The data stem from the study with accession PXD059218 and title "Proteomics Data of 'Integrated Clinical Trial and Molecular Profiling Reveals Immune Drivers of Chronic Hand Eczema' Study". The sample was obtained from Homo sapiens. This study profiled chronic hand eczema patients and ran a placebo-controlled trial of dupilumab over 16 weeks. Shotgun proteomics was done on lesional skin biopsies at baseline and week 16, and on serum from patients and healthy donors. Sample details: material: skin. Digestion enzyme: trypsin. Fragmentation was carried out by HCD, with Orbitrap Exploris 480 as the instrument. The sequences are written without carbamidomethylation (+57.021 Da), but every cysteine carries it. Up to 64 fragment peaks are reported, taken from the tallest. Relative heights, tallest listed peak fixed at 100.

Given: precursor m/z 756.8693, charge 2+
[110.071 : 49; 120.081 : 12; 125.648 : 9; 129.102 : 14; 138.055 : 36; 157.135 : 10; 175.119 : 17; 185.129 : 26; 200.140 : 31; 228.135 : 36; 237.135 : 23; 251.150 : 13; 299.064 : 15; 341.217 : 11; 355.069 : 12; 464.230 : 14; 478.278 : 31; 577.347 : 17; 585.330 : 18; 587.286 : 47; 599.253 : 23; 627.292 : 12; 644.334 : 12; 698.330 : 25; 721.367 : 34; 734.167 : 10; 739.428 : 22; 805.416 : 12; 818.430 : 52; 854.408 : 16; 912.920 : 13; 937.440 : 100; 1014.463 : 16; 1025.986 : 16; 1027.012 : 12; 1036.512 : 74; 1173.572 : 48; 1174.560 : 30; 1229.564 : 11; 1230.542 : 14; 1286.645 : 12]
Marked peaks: 175.119 -> y(1) +R, 464.230 -> y(4) +M[+15.9949]AA, 627.292 -> y(5) +Y, 854.408 -> y(7) +NL, 1014.463 -> y(8) +C, 1229.564 -> y(10) +SQ, 185.129 -> b(2) +AL, 157.135 -> a(2)
What it could be:
- ALVSQCNLYM[+15.9949]AAR, strong, 90%
Share of listed intensity explained: 12%
Backbone bonds with an ion: 7 of 12
Protein match: Cysteine--tRNA ligase, cytoplasmic (CARS1, P49589)
Position in protein: 520-532
Taxon: Homo sapiens
Neutral mass: 1511.724 Da
Stretches of unproven order: A1-L2, S4-Q5, N7-L8, M10-A12
Likely co-fragmented peptide: NLLHVTDTGVGMTR [z=2] - 228.135 -> b(2), 341.217 -> b(3), 478.278 -> b(4), 577.347 -> b(5), 721.367 -> y(7), 937.440 -> y(9), 1036.512 -> y(10), 1173.572 -> y(11)